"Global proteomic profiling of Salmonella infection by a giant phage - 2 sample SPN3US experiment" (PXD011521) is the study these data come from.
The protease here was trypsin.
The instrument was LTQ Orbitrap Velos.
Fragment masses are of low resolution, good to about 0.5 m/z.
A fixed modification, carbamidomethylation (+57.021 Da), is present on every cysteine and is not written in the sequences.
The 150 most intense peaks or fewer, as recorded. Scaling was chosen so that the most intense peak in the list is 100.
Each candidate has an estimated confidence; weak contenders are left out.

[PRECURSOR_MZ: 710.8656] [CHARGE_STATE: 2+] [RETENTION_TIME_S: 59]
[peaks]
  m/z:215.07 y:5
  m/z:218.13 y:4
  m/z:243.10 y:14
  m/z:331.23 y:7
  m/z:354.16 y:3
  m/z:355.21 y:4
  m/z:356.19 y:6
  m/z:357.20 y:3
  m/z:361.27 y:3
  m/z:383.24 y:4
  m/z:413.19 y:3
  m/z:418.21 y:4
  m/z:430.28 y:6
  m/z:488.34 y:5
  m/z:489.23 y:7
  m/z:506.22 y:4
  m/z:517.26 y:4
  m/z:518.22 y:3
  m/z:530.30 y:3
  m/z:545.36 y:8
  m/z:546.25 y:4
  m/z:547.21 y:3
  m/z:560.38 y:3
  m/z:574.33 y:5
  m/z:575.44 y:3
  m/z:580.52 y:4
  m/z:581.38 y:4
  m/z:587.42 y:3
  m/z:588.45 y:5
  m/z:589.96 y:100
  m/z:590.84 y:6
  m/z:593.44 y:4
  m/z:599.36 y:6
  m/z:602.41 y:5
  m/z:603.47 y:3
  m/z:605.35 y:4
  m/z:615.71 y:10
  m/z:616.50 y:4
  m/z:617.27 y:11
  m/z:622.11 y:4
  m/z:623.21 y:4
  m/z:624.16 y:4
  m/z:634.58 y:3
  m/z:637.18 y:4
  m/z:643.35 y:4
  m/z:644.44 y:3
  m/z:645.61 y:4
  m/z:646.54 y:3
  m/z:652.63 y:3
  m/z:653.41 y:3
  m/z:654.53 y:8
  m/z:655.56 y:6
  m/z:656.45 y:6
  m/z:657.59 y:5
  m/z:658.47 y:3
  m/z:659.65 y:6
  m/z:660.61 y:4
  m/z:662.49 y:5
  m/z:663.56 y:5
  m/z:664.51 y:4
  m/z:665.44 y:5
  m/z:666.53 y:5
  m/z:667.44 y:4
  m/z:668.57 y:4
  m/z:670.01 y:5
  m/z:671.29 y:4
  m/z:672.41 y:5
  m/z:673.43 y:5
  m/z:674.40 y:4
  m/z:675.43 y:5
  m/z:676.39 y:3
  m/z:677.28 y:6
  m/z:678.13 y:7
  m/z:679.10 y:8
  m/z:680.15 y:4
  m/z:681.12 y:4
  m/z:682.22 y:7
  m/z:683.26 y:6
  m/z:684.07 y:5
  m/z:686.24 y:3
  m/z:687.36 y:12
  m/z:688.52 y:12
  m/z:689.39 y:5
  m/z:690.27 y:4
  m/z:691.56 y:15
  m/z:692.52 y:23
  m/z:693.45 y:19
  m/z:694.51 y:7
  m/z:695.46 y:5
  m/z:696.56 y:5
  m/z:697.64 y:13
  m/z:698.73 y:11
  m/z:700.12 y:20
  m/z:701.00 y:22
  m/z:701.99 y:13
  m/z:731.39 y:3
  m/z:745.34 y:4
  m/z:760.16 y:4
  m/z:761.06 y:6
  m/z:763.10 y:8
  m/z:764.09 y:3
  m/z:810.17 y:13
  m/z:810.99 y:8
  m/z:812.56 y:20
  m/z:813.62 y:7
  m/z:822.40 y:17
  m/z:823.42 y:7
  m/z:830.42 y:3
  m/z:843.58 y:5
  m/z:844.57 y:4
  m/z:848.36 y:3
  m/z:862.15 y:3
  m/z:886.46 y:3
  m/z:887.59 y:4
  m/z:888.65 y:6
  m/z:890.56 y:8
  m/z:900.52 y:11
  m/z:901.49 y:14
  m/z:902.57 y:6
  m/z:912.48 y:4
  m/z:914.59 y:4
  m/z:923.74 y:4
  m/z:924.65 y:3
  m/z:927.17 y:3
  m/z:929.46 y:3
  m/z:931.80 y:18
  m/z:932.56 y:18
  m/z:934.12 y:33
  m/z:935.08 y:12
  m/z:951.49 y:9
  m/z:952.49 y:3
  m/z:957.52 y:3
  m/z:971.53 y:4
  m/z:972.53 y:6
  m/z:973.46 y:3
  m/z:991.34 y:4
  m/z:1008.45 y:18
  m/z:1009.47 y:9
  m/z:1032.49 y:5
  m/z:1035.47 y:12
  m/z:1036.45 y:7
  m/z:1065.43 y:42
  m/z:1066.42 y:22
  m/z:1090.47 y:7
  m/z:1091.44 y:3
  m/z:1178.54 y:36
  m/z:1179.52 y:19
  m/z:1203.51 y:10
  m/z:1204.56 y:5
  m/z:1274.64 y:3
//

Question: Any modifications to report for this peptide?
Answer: No.

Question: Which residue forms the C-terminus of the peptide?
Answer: K (lysine).

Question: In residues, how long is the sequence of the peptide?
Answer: Number of residues: 13.

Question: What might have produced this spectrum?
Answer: {"IELGGENYDVIAK": 0.99}

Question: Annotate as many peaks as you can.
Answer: 589.96 y11++, 1065.43 y10, 1178.54 y11, 1066.42 y10 iso1, 1179.52 y11 iso1, 1008.45 y9, 822.40 y7, 243.10 b2, 1203.51 b11, 1009.47 y9 iso1, 951.49 y8, 654.53 y12++, 545.36 y5, 823.42 y7 iso1, 331.23 y3, 1090.47 b10, 599.36 b6, 430.28 y4, 356.19 b3, 1204.56 b11 iso1, 215.07 a2, 991.34 b9, 218.13 y2, 546.25 y5 iso1, 1091.44 b10 iso1, 1274.64 b12, 952.49 y8 iso1

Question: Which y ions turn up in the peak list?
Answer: y2, y3, y4, y5, y7, y8, y9, y10, y11 and y12.